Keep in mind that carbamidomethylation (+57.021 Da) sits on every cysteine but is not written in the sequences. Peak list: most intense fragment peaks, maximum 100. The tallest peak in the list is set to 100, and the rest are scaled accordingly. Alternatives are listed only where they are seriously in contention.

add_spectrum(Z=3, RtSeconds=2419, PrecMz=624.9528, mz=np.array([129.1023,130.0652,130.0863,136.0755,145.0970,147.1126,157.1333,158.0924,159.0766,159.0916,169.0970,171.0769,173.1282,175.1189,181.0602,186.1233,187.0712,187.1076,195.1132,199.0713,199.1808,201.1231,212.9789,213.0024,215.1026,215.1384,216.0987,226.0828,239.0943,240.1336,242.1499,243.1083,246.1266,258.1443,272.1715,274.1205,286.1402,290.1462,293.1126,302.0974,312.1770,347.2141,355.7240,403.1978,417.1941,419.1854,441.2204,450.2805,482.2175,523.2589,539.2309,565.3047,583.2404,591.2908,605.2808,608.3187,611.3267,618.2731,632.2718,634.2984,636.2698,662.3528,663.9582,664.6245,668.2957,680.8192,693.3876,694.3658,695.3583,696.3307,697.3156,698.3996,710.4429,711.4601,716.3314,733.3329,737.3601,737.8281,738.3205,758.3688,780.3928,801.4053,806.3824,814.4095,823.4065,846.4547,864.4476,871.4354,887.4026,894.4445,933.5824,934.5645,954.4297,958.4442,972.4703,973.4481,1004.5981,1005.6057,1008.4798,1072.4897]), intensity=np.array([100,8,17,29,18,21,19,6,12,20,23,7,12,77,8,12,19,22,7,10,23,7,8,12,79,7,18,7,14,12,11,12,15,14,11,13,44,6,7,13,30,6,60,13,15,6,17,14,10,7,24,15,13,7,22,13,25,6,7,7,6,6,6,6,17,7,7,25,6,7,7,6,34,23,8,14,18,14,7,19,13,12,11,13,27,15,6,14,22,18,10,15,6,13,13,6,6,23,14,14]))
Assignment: VDALGEDTNAEM[Oxidation]GLEHR
Estimated probability: 99%
Modifications: oxidation on M12
Molecular formula: C75H121N23O31S
Matched intensity: 30%
Measured neutral mass: 1871.837 Da
Peaks accounted for: b2 (215.1026), y1 (175.1189), b3 (286.1402), y2 (312.1770), y7-CH4SO (823.4065), y6-CH4SO (694.3658), y5 (611.3267), y7 (887.4026), a2 (187.1076), y6 (758.3688), y8-CH4SO (894.4445), y3 (441.2204), y9 (1072.4897), a3 (258.1443), internal GED (302.0974), y8 (958.4442), internal ALG (242.1499), y1-NH3 (158.0924), y11-NH3²⁺ (636.2698)

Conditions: Origin (species): Dreissena polymorpha. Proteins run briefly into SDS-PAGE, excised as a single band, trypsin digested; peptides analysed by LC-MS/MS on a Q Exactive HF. Proteins were proteolysed with trypsin.